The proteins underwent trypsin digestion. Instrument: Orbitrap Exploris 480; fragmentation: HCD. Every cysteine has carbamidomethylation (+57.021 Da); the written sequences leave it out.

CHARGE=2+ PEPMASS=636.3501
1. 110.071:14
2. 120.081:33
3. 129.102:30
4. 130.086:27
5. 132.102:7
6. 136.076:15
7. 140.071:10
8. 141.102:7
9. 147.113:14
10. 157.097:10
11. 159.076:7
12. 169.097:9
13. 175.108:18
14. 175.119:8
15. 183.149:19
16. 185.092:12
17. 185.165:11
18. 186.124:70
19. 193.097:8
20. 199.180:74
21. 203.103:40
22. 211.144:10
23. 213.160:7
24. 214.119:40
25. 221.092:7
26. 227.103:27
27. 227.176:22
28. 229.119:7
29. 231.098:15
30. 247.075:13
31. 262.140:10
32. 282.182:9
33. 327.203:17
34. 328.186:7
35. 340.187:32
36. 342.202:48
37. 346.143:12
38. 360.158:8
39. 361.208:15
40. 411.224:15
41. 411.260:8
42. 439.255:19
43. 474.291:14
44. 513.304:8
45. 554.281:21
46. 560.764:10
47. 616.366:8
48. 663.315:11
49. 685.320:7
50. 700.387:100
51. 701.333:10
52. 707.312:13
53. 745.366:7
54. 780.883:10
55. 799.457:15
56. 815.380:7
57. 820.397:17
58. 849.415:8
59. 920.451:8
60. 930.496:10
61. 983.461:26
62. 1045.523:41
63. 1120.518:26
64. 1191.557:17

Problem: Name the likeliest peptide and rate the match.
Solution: LLDMVPEIVDK
P(correct): 99%

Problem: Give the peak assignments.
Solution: 129.102 (y1-H2O), 130.086 (y1-NH3), 147.113 (y1), 199.180 (a2), 227.176 (b2), 262.140 (y2), 328.186 (int(IVD)), 340.187 (int(PEI)), 342.202 (b3), 346.143 (int(DMV)), 360.158 (int(LDM)), 361.208 (y3), 439.255 (int(VPEI)), 474.291 (y4), 554.281 (int(PEIVD)), 700.387 (y6), 799.457 (y7), 930.496 (y8), 1045.523 (y9)
Probable second peptide in the scan: TTFAANLAHYLSEQGMR, charge 3, m/z 637.31; its peaks: 175.119 (y1), 203.103 (b2), 707.312 (y6), 820.397 (y7), 983.461 (y8), 1120.518 (y9), 1191.557 (y10)